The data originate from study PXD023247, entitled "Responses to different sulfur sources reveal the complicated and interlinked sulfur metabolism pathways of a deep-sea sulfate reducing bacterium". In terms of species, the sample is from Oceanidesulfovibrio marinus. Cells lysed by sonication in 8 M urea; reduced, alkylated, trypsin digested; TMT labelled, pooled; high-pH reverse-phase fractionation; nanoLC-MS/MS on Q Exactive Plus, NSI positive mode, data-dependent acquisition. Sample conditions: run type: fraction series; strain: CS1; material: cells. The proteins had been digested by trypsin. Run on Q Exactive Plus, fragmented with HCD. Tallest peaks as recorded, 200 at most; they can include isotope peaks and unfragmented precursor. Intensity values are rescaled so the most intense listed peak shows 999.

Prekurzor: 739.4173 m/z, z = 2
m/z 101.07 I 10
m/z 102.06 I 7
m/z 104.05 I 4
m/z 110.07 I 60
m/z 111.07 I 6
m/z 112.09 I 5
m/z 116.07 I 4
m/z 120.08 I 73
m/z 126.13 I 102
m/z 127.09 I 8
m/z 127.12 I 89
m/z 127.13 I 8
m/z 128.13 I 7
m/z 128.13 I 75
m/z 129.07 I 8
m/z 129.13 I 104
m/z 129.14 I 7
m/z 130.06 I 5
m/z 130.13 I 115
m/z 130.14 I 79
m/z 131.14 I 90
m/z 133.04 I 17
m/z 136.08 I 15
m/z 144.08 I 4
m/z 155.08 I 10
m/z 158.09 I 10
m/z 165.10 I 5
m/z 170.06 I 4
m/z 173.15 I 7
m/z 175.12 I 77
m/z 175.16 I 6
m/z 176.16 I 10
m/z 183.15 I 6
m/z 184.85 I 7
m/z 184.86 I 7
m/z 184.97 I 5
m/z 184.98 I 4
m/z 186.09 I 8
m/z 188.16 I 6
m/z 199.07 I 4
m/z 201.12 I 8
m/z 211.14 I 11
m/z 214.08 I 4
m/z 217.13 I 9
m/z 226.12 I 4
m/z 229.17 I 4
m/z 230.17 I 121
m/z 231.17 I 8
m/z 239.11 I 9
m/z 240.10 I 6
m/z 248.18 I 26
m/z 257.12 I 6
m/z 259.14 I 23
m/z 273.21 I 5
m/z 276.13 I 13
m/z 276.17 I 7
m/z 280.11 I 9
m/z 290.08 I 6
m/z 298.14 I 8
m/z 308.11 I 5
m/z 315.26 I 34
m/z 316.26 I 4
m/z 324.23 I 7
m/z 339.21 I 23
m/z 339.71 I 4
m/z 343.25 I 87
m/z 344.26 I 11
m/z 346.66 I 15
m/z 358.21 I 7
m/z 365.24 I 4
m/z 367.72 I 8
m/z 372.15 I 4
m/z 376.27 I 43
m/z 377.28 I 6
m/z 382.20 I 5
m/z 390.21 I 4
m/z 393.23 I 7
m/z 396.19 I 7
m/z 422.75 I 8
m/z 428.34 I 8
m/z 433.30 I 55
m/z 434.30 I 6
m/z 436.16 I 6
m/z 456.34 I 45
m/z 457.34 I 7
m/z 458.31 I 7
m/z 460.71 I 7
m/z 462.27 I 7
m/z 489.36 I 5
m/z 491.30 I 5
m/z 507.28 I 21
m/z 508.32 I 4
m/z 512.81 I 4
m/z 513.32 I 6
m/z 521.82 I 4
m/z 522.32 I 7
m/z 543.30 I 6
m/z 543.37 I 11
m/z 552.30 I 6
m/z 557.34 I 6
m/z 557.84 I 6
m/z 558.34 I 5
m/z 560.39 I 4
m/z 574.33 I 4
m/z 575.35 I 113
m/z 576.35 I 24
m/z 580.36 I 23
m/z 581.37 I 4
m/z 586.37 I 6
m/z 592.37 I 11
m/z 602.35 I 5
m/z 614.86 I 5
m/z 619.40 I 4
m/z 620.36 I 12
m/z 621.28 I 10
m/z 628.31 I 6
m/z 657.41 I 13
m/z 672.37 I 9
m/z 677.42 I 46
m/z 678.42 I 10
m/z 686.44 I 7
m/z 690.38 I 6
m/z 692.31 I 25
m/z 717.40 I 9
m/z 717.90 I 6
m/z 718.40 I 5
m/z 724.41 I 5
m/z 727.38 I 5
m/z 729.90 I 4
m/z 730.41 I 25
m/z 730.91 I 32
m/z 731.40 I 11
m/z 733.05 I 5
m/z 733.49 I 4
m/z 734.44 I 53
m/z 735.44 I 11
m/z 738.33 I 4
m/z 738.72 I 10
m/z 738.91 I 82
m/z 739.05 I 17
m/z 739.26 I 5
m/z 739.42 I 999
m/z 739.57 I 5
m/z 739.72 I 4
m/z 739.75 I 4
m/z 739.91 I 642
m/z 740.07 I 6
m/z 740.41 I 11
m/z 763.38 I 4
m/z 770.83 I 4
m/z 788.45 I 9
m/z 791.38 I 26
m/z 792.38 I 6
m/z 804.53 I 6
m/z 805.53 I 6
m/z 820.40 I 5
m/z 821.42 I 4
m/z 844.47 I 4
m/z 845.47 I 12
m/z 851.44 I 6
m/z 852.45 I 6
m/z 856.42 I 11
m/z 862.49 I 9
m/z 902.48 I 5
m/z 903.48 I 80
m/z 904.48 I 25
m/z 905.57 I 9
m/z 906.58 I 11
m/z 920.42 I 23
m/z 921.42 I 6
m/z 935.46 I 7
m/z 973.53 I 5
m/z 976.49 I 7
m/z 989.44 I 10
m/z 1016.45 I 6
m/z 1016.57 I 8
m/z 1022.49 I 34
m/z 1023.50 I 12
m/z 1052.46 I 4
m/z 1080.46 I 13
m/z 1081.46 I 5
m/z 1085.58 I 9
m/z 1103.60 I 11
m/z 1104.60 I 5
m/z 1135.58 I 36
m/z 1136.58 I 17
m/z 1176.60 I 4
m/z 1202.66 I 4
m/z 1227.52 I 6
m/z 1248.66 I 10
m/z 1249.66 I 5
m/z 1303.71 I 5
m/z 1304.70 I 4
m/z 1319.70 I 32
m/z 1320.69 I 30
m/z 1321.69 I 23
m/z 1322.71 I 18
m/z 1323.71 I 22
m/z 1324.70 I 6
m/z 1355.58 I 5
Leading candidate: [TMT6plex]-LISNMDISVTR
Chance of being right: 0.99
PTMs: a TMT 6/10/11-plex tag on the N-terminus
Precursor error: +1.9 ppm
Bond coverage: 10 of 10
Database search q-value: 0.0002
Protein match: General secretion pathway protein GspE (DQK91_01705, A0A6P1ZLK9)
Order taken from the database: none
What each peak is:
104.05	immonium M
112.09	immonium R-17
126.13	reporter
127.12	reporter
127.13	reporter
128.13	reporter
128.13	reporter
129.13	reporter
129.14	reporter
130.13	reporter
130.14	reporter
131.14	reporter
158.09	y1-17
175.12	y1
230.17	tag ion
231.17	tag ion isotope
259.14	y2-17
276.17	y2
315.26	a1
316.26	a1 isotope
343.25	b1
344.26	b1 isotope
358.21	y3-17
428.34	a2
456.34	b2
457.34	b2 isotope
462.27	y4
543.37	b3
557.34	y5-18
575.35	y5
576.35	y5 isotope
657.41	b4
672.37	y6-18
690.38	y6
730.41	precursor-18^2
730.91	precursor-17^2
739.42	precursor^2
788.45	b5
821.42	y7
903.48	b6
904.48	b6 isotope
935.46	y8
1016.57	b7
1022.49	y9
1023.50	y9 isotope
1085.58	b8-18
1103.60	b8
1104.60	b8 isotope
1135.58	y10
1136.58	y10 isotope
1202.66	b9
1303.71	b10
1304.70	b10 isotope
Probable co-eluting peptide: [TMT6plex]-DM[Oxidation]EAVEC[Carbamidomethyl]FQQGPFGK[TMT6plex]/3 at m/z 739.70, with y1 376.27, y2 433.30, y3 580.36, b3 621.28, y4 677.42, b4 692.31, y5 734.44, b5 791.38, y6 862.49, b6 920.42, b7 1080.46, b8 1227.52, b9 1355.58